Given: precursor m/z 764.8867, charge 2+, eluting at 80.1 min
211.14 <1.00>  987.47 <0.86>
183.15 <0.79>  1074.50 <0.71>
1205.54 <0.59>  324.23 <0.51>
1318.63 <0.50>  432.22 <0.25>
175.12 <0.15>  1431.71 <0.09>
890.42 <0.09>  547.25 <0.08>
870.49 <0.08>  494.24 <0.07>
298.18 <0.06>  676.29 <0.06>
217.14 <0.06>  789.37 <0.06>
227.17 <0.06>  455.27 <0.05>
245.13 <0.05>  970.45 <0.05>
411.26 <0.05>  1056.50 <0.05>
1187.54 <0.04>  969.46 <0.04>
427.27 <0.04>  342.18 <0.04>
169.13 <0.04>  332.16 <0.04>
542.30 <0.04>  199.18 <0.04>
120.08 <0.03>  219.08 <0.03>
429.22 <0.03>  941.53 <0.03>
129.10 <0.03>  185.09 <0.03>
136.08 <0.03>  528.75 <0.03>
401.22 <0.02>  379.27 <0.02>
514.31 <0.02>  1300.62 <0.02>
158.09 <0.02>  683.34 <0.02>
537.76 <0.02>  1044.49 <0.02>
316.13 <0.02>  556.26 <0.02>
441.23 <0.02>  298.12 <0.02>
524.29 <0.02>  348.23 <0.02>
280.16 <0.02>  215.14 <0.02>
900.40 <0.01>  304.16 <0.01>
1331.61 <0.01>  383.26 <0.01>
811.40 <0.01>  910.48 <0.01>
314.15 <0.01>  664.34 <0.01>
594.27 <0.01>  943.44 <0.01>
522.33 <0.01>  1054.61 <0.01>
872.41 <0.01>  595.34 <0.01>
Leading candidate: PLLMSPTLEDQER (99%)
Elemental formula: C65H109N17O23S
Theoretical neutral mass: 1527.7603 Da
Observed mass: 1527.759 Da
Specificity: one end was not made by the enzyme
Residues whose order the peaks leave open: none
Peak assignments: y1-NH3 158.09, y1 175.12, a2 183.15, int SP 185.09, int LL-CO 199.18, b2 211.14, int TL 215.14, int LM-CO 217.14, int MS 219.08, int LL 227.17, int LM 245.13, int MSP-H2O 298.12, y2 304.16, int LMS-H2O 314.15, int MSP 316.13, b3 324.23, int LMS 332.16, a4 427.27, int LMSP 429.22, y3 432.22, int PTLE 441.23, b4 455.27, y8++ 494.24, a5 514.31, b5-H2O 524.29, y9-H2O++ 528.75, y9++ 537.76, b5 542.30, y4 547.25, int PTLED 556.26, y10-H2O++ 594.27, y5 676.29, y6 789.37, y7-H2O 872.41, y7 890.42, y8-H2O 969.46, y8-NH3 970.45, y8 987.47, y9-H2O 1056.50, y9 1074.50, y10-H2O 1187.54, y10 1205.54, y11-H2O 1300.62, y11 1318.63, y12 1431.71

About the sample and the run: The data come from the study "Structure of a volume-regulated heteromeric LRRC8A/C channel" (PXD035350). Species listed for the study: Homo sapiens and Mus musculus. Protein digestion was performed with trypsin. Analysis was carried out on Orbitrap Exploris 480.